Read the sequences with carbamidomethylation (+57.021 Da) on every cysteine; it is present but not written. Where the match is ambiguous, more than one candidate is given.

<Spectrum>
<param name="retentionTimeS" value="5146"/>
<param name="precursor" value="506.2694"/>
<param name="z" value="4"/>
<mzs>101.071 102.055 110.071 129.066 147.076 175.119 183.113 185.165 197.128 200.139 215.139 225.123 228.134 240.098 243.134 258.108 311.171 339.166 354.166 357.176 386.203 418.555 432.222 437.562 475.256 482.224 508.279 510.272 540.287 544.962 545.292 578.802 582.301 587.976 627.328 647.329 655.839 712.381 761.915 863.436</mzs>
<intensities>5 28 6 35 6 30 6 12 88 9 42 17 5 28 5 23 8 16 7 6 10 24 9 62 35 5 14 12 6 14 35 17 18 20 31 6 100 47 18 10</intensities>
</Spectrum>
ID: EIEQVIGPHRPPELHDR
Probability: 0.99
Alternatives: -
Modifications: none; Formula: C88H140N28O27; Calculated mass: 2021.0443 Da; Bond coverage: 10 of 16; Organism: Homo sapiens; Neutral mass: 2021.048 Da
Matched peaks: 175.119 -> y(1); 540.287 -> y(4); 863.436 -> y(7); 432.222 -> y(7)^2; 510.272 -> y(8)^2; 578.802 -> y(9)^2; 386.203 -> y(9)^3; 627.328 -> y(10)^2; 418.555 -> y(10)^3; 655.839 -> y(11)^2; 437.562 -> y(11)^3; 475.256 -> y(12)^3; 761.915 -> y(13)^2; 508.279 -> y(13)^3; 243.134 -> b(2); 712.381 -> b(6); 647.329 -> y(11)-17^2; 225.123 -> b(2)-18; 354.166 -> b(3)-18; 482.224 -> b(4)-18; 102.055 -> a(1); 215.139 -> a(2); 200.139 -> int. QV-28; 228.134 -> int. QV; 240.098 -> int. EQ-18; 258.108 -> int. EQ; 339.166 -> int. EQV-18; 357.176 -> int. EQV; 101.071 -> imm. Q; 110.071 -> imm. H

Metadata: Sample: Homo sapiens. Conditions of this sample: method: Q Exactive, LC-MS/MS. Enzyme: trypsin. Ion dissociation was performed by HCD.